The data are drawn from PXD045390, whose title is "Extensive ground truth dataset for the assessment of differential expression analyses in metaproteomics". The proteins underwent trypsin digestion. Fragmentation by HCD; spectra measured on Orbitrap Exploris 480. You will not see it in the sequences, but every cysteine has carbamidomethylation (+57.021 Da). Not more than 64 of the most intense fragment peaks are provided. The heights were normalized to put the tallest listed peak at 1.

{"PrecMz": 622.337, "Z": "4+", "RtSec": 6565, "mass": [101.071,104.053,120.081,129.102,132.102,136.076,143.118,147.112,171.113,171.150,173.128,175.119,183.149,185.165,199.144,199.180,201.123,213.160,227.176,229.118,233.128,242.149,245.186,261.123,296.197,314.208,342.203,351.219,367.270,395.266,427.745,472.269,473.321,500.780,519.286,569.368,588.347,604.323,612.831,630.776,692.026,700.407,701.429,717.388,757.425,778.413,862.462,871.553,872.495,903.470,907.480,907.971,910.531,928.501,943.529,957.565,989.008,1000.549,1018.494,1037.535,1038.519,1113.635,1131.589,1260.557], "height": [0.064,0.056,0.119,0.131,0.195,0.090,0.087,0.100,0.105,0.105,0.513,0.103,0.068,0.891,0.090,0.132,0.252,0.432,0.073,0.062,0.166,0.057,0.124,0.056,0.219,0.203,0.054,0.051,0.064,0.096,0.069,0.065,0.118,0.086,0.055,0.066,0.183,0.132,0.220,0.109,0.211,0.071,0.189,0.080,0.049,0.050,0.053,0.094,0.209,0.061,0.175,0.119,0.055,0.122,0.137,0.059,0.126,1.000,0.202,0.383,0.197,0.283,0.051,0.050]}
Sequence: LVTVPYANDREDLEGLLDAVKR (0.99)
Formula: C109H180N30O36 | Theoretical neutral mass: 2485.3177 Da | Intensity explained: 36% | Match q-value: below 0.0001 | Protein: Histidinol-phosphate aminotransferase (hisC3, Q1MJ83) | Location: 133-154 | Protein's organism: Rhizobium johnstonii | Neutral mass: 2485.319 Da | Residues the ladder does not order: L1-V2, A7-D9, R10-L16, A19-K21
Marked peaks: imm(Y) = 136.08; y1 = 175.12; a2 = 185.17; b2 = 213.16; b3-H2O = 296.20; b3 = 314.21; int. LLD = 342.20; y6²⁺ = 351.22; b4-H2O = 395.27; y4 = 473.32; y5 = 588.35; y18³⁺ = 692.03; y6 = 701.43; y13²⁺ = 757.43; y16²⁺ = 907.48; y17²⁺ = 989.01; y18²⁺ = 1037.54
Another precursor seems to contribute: KVVELMTAAGLI, charge 2, m/z 622.86; its peaks: y1 = 132.10; y2 = 245.19; b5 = 569.37; b6 = 700.41; b8 = 872.50; b9 = 943.53; b10 = 1000.55; b11 = 1113.64